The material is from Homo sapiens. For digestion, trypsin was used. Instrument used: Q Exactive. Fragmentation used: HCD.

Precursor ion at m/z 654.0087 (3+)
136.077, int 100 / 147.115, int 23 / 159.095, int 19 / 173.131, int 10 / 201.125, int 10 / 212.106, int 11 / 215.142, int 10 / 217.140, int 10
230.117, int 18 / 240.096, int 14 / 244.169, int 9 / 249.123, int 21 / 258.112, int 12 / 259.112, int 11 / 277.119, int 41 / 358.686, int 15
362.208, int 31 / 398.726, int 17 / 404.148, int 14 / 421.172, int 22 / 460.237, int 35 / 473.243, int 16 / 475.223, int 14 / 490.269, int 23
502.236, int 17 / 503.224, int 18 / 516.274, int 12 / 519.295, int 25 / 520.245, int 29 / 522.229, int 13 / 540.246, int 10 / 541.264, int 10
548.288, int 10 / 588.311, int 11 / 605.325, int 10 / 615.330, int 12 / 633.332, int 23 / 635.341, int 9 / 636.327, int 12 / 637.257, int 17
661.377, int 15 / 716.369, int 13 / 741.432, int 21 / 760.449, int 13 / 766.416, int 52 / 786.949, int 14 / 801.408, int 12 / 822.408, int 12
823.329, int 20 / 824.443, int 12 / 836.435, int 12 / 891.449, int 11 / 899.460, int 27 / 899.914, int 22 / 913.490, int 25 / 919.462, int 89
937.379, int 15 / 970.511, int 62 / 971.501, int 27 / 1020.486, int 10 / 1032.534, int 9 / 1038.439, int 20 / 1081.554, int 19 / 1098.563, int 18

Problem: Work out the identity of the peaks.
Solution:
147.115  y1
362.208  y4
490.269  y5
766.416  y7
913.490  y8
970.511  y9
1098.563  y10
258.112  b2
421.172  b3
520.245  b4
633.332  b5
201.125  y2-NH3
473.243  y5-NH3
1081.554  y10-NH3
240.096  b2-H2O
404.148  b3-NH3
502.236  b4-H2O
503.224  b4-NH3
615.330  b5-H2O
716.369  b6-H2O
230.117  a2
215.142  LT internal
136.077  Imm-Y

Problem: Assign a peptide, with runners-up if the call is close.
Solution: {"QEYVLTQQGFIYQGSAK": 0.99}